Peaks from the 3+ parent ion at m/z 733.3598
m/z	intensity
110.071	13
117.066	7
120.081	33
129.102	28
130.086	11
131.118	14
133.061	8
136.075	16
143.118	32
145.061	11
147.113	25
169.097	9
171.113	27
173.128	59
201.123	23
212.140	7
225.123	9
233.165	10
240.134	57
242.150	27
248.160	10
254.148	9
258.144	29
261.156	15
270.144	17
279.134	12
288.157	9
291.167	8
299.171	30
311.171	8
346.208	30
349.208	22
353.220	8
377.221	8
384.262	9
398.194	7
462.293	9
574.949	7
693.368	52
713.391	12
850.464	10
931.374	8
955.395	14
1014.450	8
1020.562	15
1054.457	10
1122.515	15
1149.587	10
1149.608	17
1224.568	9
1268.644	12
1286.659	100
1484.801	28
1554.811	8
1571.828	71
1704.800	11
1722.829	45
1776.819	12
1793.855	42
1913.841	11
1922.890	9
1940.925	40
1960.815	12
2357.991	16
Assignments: 110.071 [imm. H] | 117.066 [a2] | 120.081 [imm. F] | 129.102 [y1-18] | 130.086 [y1-17] | 143.118 [internal GL-28] | 145.061 [b2] | 147.113 [y1] | 171.113 [internal GL] | 173.128 [internal SL-28] | 201.123 [internal SL] | 240.134 [b3-18] | 248.160 [y2] | 258.144 [b3] | 349.208 [y3] | 462.293 [y4] | 693.368 [y12^2] | 713.391 [y6] | 850.464 [y7] | 1020.562 [y9] | 1149.608 [y10] | 1268.644 [y11-18] | 1286.659 [y11] | 1484.801 [y13] | 1554.811 [y14-17] | 1571.828 [y14] | 1704.800 [y15-18] | 1722.829 [y15] | 1776.819 [y16-17] | 1793.855 [y16] | 1922.890 [y17-18] | 1940.925 [y17]
Possible identities: {"GSLFAC(triox)SVVHEGLHNHLTTK": "probable"}
Mods: trioxidation on C6 | Precursor error: -0.5 ppm | Explained intensity: 69% | Observed mass: 2197.058 Da | Residues whose order the peaks leave open: G1-S2, G12-L13, N15-H16

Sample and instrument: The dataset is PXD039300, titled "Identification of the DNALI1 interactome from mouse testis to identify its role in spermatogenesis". Origin (species): Mus musculus. Recorded for this sample: material: testis; genotype: wild type; treatment: anti-DNALI1 immunoprecipitation; extract: anti-DNALI1 immunoprecipitate; method: Orbitrap Fusion HCD DDA. Enzyme used for proteolysis: trypsin. Fragments with a clear isotope pattern were recalculated as singly charged ions.